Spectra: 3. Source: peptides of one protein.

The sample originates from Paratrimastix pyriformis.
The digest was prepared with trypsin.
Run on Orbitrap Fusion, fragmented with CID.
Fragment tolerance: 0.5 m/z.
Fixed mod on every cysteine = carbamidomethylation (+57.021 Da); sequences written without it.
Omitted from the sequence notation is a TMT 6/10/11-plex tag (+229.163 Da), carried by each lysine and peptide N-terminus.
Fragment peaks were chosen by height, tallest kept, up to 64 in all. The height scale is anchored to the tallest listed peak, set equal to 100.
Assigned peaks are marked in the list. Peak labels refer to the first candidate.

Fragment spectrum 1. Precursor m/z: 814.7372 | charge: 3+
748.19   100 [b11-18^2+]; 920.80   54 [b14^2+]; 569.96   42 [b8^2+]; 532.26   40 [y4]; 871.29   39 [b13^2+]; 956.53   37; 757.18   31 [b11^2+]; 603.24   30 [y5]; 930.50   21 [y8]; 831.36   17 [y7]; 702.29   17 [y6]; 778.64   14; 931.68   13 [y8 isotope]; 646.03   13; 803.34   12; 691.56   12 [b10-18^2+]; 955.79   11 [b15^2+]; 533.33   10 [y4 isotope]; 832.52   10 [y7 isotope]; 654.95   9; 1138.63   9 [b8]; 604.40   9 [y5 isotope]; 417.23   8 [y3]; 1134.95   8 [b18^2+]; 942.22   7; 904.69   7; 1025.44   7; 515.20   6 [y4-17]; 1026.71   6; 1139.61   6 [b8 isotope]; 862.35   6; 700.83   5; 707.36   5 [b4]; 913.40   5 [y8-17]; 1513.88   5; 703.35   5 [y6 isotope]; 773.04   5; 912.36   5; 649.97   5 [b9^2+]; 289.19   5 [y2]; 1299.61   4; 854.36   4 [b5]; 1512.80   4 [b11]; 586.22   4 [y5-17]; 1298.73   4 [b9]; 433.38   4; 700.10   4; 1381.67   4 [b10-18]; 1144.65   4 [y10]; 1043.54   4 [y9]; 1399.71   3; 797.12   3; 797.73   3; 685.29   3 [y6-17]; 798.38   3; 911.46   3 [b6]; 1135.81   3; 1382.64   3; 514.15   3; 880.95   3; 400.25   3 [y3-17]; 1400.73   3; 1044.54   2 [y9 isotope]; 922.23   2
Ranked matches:
#1 YGQEFGNLCTIVEVADQNR (99%)

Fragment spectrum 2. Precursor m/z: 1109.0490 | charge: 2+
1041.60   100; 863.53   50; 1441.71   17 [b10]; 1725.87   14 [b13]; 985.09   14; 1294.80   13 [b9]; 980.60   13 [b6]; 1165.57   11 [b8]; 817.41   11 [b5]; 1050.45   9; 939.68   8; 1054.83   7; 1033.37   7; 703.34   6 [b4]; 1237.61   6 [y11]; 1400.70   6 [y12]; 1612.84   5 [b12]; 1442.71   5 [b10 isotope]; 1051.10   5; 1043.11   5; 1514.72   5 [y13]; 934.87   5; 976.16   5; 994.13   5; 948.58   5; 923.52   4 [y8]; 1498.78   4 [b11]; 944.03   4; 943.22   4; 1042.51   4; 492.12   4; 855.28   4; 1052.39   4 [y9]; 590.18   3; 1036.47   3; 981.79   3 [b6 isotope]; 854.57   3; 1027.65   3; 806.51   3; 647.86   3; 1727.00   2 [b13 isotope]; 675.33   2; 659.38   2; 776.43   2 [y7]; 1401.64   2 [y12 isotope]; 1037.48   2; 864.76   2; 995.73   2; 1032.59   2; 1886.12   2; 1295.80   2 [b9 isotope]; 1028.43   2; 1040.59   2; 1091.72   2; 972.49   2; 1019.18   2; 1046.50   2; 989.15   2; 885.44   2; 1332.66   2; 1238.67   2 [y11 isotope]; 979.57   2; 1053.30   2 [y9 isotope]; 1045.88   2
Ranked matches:
#1 VCTLNYGQEFGNLCTIV (99%)

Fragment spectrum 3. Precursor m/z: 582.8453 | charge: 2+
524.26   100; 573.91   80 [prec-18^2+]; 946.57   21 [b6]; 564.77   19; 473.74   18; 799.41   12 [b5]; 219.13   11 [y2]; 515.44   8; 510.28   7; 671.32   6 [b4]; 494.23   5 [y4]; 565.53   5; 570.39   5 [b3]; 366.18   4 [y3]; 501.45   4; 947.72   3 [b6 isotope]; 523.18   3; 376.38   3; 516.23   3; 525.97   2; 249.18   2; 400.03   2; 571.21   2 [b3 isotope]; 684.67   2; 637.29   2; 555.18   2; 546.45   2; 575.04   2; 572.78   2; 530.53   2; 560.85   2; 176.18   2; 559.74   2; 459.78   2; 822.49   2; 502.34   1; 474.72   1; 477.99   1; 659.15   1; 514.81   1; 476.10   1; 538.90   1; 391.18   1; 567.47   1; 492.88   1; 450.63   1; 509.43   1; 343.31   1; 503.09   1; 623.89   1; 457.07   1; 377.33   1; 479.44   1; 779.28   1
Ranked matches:
#1 INLTQFTV (99%)

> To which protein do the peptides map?
60 ribosomal protein L14 (PAPYR_418, A0ABQ8UZG2).

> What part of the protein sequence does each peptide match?
VCTLNYGQEFGNLCTIV (12-28), YGQEFGNLCTIVEVADQNR (17-35), INLTQFTV (53-60).

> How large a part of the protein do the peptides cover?
Coverage = 32/123 residues = 26%.